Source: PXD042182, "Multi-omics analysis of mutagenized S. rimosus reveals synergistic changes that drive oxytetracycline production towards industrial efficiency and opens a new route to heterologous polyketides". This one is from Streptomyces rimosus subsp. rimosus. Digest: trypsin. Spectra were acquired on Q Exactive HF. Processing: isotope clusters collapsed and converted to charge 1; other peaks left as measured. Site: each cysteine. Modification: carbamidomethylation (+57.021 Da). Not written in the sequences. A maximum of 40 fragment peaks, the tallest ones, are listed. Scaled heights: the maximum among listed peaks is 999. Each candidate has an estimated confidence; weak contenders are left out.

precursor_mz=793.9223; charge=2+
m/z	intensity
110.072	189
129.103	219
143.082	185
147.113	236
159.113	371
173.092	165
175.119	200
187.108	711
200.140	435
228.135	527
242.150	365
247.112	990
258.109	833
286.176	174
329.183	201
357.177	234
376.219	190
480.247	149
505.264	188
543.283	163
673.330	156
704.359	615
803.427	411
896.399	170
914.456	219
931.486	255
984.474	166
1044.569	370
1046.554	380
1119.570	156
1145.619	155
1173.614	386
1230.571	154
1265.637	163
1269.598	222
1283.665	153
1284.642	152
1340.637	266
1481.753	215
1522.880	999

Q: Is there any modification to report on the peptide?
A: No, nothing to report.

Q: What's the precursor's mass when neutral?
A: 1585.830 Da, found by subtracting 1.00728 from the m/z and multiplying the difference by 2.

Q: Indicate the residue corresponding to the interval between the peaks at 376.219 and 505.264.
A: Gap 129.045: glutamate (E), residue mass 129.043.

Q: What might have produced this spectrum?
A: {"SVVQELQVAQEQTK": "99%"}

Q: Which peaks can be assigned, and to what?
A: 147.113 y1 | 376.219 y3 | 505.264 y4 | 704.359 y6 | 803.427 y7 | 931.486 y8 | 1044.569 y9 | 1173.614 y10 | 187.108 b2 | 286.176 b3 | 543.283 b5 | 129.103 y1-H2O | 914.456 y8-NH3 | 1283.665 y11-H2O | 1284.642 y11-NH3 | 159.113 a2 | 357.177 internal VQE

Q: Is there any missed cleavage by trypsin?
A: No.

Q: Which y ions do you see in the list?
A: y1, y3, y4, y6, y7, y8, y9 and y10.

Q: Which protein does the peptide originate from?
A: Isoprenyl transferase (SRIMR7_27585, A0ABY3Z6G8), residues 136 to 149.